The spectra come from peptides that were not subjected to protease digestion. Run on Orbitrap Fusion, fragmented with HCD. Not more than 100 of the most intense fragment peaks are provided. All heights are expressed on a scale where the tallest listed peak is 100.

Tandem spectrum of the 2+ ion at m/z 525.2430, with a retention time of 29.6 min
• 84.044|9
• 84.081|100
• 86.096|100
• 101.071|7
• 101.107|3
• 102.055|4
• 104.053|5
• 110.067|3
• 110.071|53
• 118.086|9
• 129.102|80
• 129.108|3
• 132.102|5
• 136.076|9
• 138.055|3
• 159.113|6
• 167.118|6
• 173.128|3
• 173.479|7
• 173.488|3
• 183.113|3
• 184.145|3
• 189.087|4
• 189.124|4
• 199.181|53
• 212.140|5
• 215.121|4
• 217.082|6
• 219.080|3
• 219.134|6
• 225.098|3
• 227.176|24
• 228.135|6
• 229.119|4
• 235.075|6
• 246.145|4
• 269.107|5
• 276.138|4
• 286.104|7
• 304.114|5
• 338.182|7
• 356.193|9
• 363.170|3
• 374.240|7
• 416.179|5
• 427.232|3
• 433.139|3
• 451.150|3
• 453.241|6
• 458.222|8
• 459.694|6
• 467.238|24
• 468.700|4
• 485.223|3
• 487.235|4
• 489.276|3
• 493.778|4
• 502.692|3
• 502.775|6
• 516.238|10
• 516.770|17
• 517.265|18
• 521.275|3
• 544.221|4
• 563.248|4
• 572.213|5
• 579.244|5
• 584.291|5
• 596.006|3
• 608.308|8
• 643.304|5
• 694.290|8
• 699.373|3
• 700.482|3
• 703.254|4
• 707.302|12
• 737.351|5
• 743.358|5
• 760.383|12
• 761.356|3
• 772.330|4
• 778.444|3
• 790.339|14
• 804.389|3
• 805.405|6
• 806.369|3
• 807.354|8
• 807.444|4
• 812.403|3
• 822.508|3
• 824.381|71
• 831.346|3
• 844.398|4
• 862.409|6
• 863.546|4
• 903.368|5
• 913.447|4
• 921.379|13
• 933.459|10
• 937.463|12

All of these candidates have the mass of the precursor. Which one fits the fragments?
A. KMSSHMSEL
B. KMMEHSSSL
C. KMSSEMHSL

The peptide is KMSSEMHSL (C). b and y ions matched in the spectrum: 4 for A, 7 for B and 11 for C.

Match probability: 99%
Annotation: 84.044: imm. E-H2O, 84.081: imm. K-NH3, 86.096: imm. L/I, 101.107: a1, 102.055: imm. E, 104.053: imm. M, 110.071: imm. H, 132.102: y1, 219.134: y2, 286.104: SSE-H2O internal, 304.114: SSE internal, 338.182: y3-H2O, 356.193: y3, 416.179: b7^2+, 459.694: b8^2+, 487.235: y4, 516.238: precursor-H2O^2+, 563.248: b5, 694.290: b6, 772.330: y7-H2O, 790.339: y7, 831.346: b7, 903.368: y8-H2O, 921.379: y8
Likely also present: ILSESM[+15.9949]KQV, charge 2, m/z 525.78; its peaks: 118.086: y1, 227.176: b2, 246.145: y2, 374.240: y3, 521.275: y4, 608.308: y5, 737.351: y6, 824.381: y7, 937.463: y8